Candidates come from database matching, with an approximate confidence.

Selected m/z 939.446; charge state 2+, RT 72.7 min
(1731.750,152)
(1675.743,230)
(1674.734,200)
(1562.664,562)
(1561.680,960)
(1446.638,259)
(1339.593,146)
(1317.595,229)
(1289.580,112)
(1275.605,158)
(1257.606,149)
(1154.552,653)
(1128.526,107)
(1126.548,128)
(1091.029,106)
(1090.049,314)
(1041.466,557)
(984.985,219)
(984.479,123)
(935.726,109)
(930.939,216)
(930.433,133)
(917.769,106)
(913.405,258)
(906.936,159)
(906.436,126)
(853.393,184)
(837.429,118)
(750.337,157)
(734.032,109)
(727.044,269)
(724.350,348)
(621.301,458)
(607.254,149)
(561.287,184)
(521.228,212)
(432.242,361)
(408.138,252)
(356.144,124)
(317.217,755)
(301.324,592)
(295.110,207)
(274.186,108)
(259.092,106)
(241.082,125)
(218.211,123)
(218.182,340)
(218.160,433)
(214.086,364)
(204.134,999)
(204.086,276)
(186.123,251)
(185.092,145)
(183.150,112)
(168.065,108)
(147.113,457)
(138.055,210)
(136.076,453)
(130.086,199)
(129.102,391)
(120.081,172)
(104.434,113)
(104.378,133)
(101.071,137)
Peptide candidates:
  TRFTDEYQLYEDIGK 99%
Modifications: none
Calculated monoisotopic mass: 1876.8843 Da
Backbone bonds with an ion: 10 of 14
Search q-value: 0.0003
Assigned peaks: immonium Q (101.071) | immonium F (120.081) | y1-H2O (129.102) | y1-NH3 (130.086) | immonium Y (136.076) | y1 (147.113) | y2-H2O (186.123) | y2 (204.134) | y3 (317.217) | int DEY (408.138) | y4 (432.242) | b8++ (521.228) | y5 (561.287) | b5 (621.301) | y6 (724.350) | b6 (750.337) | y7 (837.429) | b7 (913.405) | parent-H2O++ (930.433) | parent-NH3++ (930.939) | b8 (1041.466) | a9 (1126.548) | b9 (1154.552) | y10 (1257.606) | b10 (1317.595) | b11 (1446.638) | b12 (1561.680) | b13 (1674.734) | b13 isotope (1675.743)

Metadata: The sample analysed here came from Mus musculus. Peptides were produced with trypsin as the protease. The peptide ions were fragmented by HCD; the mass spectrometer was Q Exactive HF.